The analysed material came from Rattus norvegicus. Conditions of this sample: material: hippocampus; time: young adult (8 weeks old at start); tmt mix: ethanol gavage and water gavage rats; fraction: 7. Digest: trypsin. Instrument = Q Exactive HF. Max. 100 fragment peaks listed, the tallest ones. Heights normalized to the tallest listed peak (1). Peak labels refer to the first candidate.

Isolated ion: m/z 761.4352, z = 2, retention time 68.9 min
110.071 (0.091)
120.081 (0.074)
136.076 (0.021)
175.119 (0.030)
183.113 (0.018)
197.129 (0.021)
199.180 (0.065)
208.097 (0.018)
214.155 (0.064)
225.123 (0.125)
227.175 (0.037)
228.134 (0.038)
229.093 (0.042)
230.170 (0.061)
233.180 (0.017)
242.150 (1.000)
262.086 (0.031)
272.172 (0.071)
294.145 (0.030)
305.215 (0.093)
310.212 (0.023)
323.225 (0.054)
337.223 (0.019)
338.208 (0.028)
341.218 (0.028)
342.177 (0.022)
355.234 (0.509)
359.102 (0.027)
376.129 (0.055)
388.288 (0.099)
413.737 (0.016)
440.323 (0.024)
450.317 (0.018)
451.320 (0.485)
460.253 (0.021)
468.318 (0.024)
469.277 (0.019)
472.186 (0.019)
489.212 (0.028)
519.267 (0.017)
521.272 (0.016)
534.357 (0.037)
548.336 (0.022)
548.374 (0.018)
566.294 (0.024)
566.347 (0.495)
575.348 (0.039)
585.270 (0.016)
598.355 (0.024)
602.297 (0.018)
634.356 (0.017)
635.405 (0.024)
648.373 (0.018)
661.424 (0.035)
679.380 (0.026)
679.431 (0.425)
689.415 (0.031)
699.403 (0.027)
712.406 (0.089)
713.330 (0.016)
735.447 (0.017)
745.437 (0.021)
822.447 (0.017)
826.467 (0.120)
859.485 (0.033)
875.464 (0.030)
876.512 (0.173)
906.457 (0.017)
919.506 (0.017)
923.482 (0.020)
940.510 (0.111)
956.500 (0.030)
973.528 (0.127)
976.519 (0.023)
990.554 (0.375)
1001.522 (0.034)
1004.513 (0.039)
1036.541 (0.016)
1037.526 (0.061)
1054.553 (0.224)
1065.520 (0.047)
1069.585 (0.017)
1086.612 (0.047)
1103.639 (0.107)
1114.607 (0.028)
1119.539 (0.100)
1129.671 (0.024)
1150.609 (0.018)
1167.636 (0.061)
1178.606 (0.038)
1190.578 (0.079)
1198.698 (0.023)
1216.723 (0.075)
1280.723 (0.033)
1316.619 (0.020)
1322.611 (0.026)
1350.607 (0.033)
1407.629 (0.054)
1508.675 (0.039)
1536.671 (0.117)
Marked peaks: y1 = 451.320, y2 = 566.347, y3 = 679.431, y4 = 826.467, y5 = 940.510, y6 = 1054.553, y7 = 1167.636, y8 = 1280.723, b2 = 242.150, b3 = 355.234, b4 = 468.318, y2-H2O = 548.336, y3-H2O = 661.424, y5-CH4SO = 876.512, y5-NH3 = 923.482, y6-CH4SO = 990.554, y6-H2O = 1036.541, y6-NH3 = 1037.526, y6-NH3++ = 519.267, y7-CH4SO = 1103.639, y7-NH3 = 1150.609, y8-CH4SO = 1216.723, b2-NH3 = 225.123, b3-H2O = 337.223, b3-NH3 = 338.208, b6-NH3 = 679.380, a2 = 214.155, a4 = 440.323, internal-LI-CO = 199.180, internal-LI = 227.175, internal-IN = 228.134, internal-NN = 229.093, internal-NM[Oxidation] = 262.086, internal-LIN = 341.218, internal-INN = 342.177, internal-NNM[Oxidation] = 376.129, internal-QLIN = 469.277, internal-INNM[Oxidation] = 489.212, tag ion = 305.215
Shortlist: {"IQLINNM[Oxidation]LDK[TMTpro]": "near certain"}
PTMs: oxidation on M7 and a TMTpro tag on K10; Error: +0.1 ppm; Share of listed intensity explained: 70%; Bonds covered: 8 of 9; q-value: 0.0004; Order not fixed by the main ion series: I1-Q2